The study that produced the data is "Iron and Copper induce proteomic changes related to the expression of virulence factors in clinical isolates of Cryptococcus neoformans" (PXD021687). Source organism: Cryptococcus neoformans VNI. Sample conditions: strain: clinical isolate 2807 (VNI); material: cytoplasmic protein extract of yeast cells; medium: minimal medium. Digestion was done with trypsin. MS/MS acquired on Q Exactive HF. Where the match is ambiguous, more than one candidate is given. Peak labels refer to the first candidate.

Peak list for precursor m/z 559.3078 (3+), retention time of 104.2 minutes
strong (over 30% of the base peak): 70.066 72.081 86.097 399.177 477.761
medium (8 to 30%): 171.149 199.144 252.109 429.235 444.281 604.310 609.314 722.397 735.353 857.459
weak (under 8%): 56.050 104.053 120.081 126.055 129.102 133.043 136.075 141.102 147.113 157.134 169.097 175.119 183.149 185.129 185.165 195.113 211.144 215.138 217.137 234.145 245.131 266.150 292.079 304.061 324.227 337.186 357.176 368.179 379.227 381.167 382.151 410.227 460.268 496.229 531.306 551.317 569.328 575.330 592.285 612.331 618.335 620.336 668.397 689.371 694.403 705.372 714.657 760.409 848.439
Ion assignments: [(175.12, "y1 +R"), (460.27, "y3 +WV"), (531.31, "y4 +A"), (618.34, "y5 +S"), (689.37, "y6 +A"), (760.41, "y7 +A"), (857.46, "y8 +P"), (429.24, "y8^2"), (477.76, "y9^2 +P"), (252.11, "b2 +NH"), (399.18, "b3 +F"), (496.23, "b4 +P"), (609.31, "b5 +L"), (722.40, "b6 +L"), (410.23, "b7^2 +P"), (381.17, "b3-18"), (382.15, "b3-17"), (592.29, "b5-17"), (705.37, "b6-17"), (694.40, "a6"), (141.10, "PA-28 internal"), (169.10, "PA internal"), (183.15, "PL-28 internal"), (195.11, "PP internal"), (211.14, "PL internal"), (266.15, "PPA internal"), (324.23, "PLL internal"), (337.19, "PPAA internal"), (70.07, "P immonium"), (72.08, "V immonium"), (86.10, "L/I immonium"), (120.08, "F immonium")]
Match: NHFPLLPPAASAWVR
Confidence: 99%
Other candidates: nothing close
Chemical formula: C80H118N22O18; Explained intensity: 75%; Bond coverage: 12 of 14; Protein: Proteasome subunit beta (CNAG_02886, J9VQ27); Taxon: Cryptococcus neoformans
Likely co-fragmented peptide: VVITSSVAAIMC(+57.02)PISK (3+, m/z 559.31): y1 147.11, b2 199.14, y2 234.15, y4 444.28, y5 604.31, y6 735.35, y7 848.44